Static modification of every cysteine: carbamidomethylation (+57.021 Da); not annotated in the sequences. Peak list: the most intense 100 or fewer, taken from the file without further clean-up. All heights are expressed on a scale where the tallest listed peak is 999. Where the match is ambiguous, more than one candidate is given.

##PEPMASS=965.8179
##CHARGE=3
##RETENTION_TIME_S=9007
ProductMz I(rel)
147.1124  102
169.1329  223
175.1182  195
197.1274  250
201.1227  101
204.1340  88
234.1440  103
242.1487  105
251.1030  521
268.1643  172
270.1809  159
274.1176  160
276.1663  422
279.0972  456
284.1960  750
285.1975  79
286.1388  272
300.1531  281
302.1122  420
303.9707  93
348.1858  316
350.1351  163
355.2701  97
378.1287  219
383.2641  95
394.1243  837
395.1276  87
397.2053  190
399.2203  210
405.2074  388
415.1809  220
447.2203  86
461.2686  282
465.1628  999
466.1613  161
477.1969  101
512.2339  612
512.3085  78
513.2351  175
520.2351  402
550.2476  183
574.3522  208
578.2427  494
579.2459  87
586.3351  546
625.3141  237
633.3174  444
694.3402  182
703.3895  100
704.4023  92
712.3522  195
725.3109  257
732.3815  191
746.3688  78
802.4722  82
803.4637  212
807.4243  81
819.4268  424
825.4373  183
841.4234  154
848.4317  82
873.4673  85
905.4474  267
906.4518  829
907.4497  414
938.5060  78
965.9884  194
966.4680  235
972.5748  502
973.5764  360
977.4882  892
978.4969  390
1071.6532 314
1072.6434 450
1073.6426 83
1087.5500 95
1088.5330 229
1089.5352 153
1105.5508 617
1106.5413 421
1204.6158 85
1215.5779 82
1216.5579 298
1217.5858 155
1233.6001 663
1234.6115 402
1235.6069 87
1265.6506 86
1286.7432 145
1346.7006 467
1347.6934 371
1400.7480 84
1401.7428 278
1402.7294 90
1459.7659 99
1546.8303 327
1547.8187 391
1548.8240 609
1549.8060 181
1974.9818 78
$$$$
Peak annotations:
y1 +R	175.12
y2 +T	276.17
y3 +E	405.21
y4 +D	520.24
y5 +L	633.32
y6 +V	732.38
y7 +S	819.43
y8 +S	906.45
y9 +A	977.49
y10 +Q	1105.55
y11 +Q	1233.60
y12 +L	1346.70
y13 +L	1459.77
y14 +S	1546.83
y18	1974.98
b2 +DY	279.10
b3 +D	394.12
b4 +A	465.16
b5 +L	578.24
b6 +F	725.31
y10-18	1087.55
y10-17	1088.53
y11-18	1215.58
y11-17	1216.56
a2	251.10
a5	550.25
internal-PV-28	169.13
internal-PV	197.13
internal-IS	201.12
internal-LQ	242.15
internal-PVA	268.16
internal-DAL	300.15
internal-YDA	350.14
internal-PVAE	397.21
internal-VAED	415.18
internal-DALF	447.22
internal-PVAED	512.23
internal-PVAEDI	625.31
b3 isotope	395.13
internal-PVAED isotope	513.24
b5 isotope	579.25
y8 isotope	907.45
y9 isotope	978.50
y10-17 isotope	1089.54
y11 isotope	1234.61
y11 2nd isotope	1235.61
y12 isotope	1347.69
Sequences that fit:
  DYDALFPVAEDISLLQQASSVLDETR [0.99]
Elemental formula: C127H199N31O46
Calculated mass: 2894.4185 Da
Matched intensity: 59%
Bonds covered: 20 of 25
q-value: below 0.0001
Protein match: Activating signal cointegrator 1 complex subunit 2 (ASCC2, Q9H1I8)
Residues: 366-391
Taxon: Homo sapiens
Neutral mass: 2894.432 Da

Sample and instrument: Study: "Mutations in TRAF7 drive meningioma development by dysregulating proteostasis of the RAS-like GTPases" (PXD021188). The analysed material came from Homo sapiens. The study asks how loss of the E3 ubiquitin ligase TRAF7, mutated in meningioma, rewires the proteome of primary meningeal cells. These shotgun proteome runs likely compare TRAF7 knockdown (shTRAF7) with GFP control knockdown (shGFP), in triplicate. Enzyme used for proteolysis: trypsin. Analysis was carried out on Q Exactive HF.